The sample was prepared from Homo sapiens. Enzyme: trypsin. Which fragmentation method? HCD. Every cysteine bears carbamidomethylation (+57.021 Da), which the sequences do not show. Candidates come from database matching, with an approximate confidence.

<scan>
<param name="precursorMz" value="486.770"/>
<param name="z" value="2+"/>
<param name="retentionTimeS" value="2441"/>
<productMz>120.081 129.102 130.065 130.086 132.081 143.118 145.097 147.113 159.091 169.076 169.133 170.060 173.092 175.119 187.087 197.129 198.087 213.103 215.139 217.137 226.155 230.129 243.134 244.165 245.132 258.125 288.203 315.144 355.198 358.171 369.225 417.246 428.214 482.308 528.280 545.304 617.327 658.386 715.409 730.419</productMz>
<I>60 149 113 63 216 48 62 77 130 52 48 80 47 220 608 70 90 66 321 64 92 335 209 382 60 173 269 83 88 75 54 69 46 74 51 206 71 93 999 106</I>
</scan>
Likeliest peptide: AWGLQEIR (90%)
Modifications: none
Calculated monoisotopic mass: 971.5189 Da
Explained intensity: 52%
Bond coverage: 6 of 7
Protein: Cytoplasmic tRNA 2-thiolation protein 2 (CTU2, Q2VPK5)
Organism: Homo sapiens
Measured neutral mass: 971.525 Da
Order taken from the database: A1-W2
Annotation:
175.119 y1
288.203 y2
417.246 y3
545.304 y4
658.386 y5
715.409 y6
258.125 b2
315.144 b3
528.280 y4-NH3
230.129 a2
215.139 internal-EI-CO
243.134 internal-EI
428.214 internal-GLQE
159.091 imm. W